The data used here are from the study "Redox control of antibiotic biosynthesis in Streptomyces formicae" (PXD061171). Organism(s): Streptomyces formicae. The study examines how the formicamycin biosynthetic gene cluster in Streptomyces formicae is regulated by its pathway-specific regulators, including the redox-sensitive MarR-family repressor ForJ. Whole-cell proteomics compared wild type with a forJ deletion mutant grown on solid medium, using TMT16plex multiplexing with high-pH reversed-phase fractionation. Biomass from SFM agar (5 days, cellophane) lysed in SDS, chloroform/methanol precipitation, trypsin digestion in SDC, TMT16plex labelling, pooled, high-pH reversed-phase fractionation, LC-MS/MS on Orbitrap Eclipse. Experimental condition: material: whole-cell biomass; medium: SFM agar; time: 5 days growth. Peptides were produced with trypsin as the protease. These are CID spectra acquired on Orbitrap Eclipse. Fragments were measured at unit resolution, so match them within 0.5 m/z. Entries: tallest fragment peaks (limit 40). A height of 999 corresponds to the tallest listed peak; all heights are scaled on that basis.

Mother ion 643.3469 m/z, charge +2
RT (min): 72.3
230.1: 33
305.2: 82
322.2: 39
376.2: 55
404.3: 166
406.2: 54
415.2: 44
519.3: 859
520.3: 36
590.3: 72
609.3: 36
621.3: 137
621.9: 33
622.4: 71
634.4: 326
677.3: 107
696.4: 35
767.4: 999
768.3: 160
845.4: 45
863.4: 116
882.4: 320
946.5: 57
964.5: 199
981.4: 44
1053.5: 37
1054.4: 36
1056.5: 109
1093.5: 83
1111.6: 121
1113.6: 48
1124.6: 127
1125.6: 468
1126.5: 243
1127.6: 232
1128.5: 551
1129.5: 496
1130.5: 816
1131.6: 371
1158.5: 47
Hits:
1) [TMTpro]-VDASWTFR (prob. 99%)
Mods: a TMTpro tag on the N-terminus; Monoisotopic mass: 1284.6787 Da; Mass error: +0.4 ppm; From protein: Peptidase S8/S53 domain-containing protein (KY5_3092, A0A291Q8I4); Residues: 1000-1007; Organism: Streptomyces formicae; Measured neutral mass: 1284.679 Da; Order not shown by the fragments: none
Ions assigned:
* 322.2 = y2
* 609.3 = y4
* 696.4 = y5
* 767.4 = y6
* 882.4 = y7
* 404.3 = b1
* 519.3 = b2
* 590.3 = b3
* 677.3 = b4
* 863.4 = b5
* 964.5 = b6
* 1111.6 = b7
* 406.2 = y3-NH3
* 845.4 = b5-H2O
* 946.5 = b6-H2O
* 1093.5 = b7-H2O
* 376.2 = a1
* 305.2 = y2-NH3 or y4^2
* 634.4 = prec-H2O^2
* 520.3 = b2 13C
* 768.3 = y6 13C